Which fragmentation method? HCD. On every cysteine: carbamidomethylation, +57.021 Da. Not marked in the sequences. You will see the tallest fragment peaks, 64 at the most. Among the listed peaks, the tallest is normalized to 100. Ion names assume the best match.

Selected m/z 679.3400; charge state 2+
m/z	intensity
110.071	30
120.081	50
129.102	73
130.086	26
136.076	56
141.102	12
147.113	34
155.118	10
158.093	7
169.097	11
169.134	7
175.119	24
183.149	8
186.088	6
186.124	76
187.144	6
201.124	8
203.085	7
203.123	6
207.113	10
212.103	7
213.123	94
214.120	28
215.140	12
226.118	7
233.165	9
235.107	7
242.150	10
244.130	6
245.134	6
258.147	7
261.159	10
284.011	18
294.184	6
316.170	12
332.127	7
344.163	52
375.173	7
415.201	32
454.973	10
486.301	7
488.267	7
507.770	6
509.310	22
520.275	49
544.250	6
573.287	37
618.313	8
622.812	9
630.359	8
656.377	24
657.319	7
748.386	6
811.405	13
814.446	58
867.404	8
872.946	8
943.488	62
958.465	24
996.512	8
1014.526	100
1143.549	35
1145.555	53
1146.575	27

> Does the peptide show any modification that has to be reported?
Yes. Modification entry: acetylation on the N-terminus.

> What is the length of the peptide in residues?
Number of residues: 12.

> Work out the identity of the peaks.
y1 +K 147.113 | y4 +SFK 509.310 | y5 +F 656.377 | y7 +SA 814.446 | y8 +E 943.488 | y9 +A 1014.526 | y9++ 507.770 | y10++ +M 573.287 | b2 +[+42.0106]-AV 213.123 | b3 +M 344.163 | b4 +A 415.201 | y1-H2O 129.102 | y1-NH3 130.086 | y9-H2O 996.512 | a3 316.170 | int. MA 203.085 | int. FS-CO 207.113 | int. FS 235.107 | int. MAE 332.127 | F immonium 120.081

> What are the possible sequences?
[+42.0106]-AVMAESAFSFKK
ID confidence: fairly confident, 90%

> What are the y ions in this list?
y1, y4, y5, y7, y8, y9 and y10.

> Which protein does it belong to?
COP9 signalosome complex subunit 8 (COPS8, Q99627), residues 4 to 15.